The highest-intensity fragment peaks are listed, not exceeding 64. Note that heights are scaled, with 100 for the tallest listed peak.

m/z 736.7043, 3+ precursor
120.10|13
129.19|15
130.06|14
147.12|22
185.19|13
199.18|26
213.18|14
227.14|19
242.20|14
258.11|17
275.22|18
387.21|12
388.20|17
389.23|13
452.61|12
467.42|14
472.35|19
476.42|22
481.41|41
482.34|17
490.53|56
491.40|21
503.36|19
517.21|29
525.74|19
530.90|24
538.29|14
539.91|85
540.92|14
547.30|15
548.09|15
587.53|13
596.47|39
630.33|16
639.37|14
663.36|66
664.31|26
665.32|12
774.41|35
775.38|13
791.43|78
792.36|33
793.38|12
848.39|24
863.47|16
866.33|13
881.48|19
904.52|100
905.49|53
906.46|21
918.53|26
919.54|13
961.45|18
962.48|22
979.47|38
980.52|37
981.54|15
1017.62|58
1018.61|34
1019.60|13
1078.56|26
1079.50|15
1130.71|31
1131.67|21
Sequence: EAAKS[Phospho]DPSIVLLLQC[Carbamidomethyl]DIQK
Confidence: 98%
Other candidates: none
Formula: C92H159N24O34PS; Error: +0.1 ppm; Backbone bonds with an ion: 11 of 18; Order not shown by the fragments: E1-S8
Fragment assignments:
m/z 129.19: y1-H2O
m/z 147.12: y1
m/z 275.22: y2
m/z 388.20: y3
m/z 481.41: b9-H2O++
m/z 490.53: b9++
m/z 503.36: y4
m/z 530.90: b10-H2O++
m/z 539.91: b10++
m/z 547.30: b11-H3PO4++
m/z 587.53: b11-H2O++
m/z 596.47: b11++
m/z 663.36: y5
m/z 774.41: y6-NH3
m/z 775.38: y6-NH3 iso1
m/z 791.43: y6
m/z 792.36: y6 iso1
m/z 848.39: b8-H2O
m/z 866.33: b8
m/z 881.48: b9-H3PO4
m/z 904.52: y7
m/z 905.49: y7 iso1
m/z 918.53: b17-H3PO4++
m/z 961.45: b9-H2O
m/z 979.47: b9
m/z 1017.62: y8
m/z 1018.61: y8 iso1
m/z 1078.56: b10
m/z 1079.50: b10 iso1
m/z 1130.71: y9
m/z 1131.67: y9 iso1

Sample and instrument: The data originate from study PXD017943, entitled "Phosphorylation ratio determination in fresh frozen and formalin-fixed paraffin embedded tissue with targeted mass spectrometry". organism=Homo sapiens. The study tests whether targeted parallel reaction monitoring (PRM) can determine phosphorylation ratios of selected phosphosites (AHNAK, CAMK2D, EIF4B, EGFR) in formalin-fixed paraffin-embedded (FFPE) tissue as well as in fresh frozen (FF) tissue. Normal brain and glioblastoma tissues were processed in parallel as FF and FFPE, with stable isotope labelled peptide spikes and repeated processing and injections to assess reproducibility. The sample: material: fresh frozen brain tissue; clinical group: normal brain. Instrument | Orbitrap Fusion Lumos. Expect fragment mass errors of up to 0.5 m/z.